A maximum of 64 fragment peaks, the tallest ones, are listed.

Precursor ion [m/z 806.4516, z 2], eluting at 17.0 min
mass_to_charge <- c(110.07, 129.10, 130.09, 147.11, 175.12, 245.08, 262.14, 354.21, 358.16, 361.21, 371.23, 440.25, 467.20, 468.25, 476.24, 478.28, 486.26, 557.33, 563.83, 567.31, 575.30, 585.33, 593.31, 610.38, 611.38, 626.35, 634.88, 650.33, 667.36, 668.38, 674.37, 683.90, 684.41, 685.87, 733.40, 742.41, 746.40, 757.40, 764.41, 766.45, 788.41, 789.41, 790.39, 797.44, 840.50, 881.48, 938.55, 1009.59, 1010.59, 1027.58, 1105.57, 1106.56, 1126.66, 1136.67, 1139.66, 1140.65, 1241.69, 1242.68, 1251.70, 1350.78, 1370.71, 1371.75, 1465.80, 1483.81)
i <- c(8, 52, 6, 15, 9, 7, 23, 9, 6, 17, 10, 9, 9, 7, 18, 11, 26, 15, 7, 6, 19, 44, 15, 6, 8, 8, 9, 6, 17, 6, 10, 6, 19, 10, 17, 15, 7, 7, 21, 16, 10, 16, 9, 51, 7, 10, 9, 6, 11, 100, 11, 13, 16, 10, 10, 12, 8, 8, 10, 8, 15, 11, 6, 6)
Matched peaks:
mz,ion
1027.58,y9
129.10,y1-H2O
797.44,p-H2O²⁺
585.33,b5
486.26,b4
262.14,y2
575.30,y5
476.24,y4
361.21,y3
733.40,b13²⁺
1126.66,y10
557.33,a5
742.41,y13²⁺
147.11,y1
1370.71,y12
1136.67,b10
1251.70,b11
371.23,b3
685.87,y12²⁺
674.37,y6
354.21,internal PQK
938.55,b8
1241.69,y11
1350.78,b12
626.35,b11²⁺
563.83,y10²⁺
468.25,b4-H2O
245.08,internal ED
567.31,b5-H2O
130.09,y1-NH3
1465.80,b13
358.16,internal LED
1483.81,y13
Peptide: KLEDVPQKVVDVDK (confidence 0.99)
Modifications: none; Elemental formula: C71H122N18O24; Theoretical neutral mass: 1610.8879 Da; Bonds covered: 11 of 13; Source protein: H(2)/formate:CoB-CoM heterodisulfide,ferredoxin reductase subunit A (hdrA, Q6LWL2); Protein positions: 131-144; Residues whose order the peaks leave open: P6-K8

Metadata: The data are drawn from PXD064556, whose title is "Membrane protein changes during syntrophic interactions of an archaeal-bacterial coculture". The study covers Nitratidesulfovibrio vulgaris str. Hildenborough and Methanococcus maripaludis S2. Conditions of this sample: treatment: monoculture; material: whole cells; medium: CCMA medium, anaerobic, 37 °C; time: stationary phase. Protein digestion was performed with trypsin. MS instrument: Orbitrap Exploris 480 | fragmentation: HCD.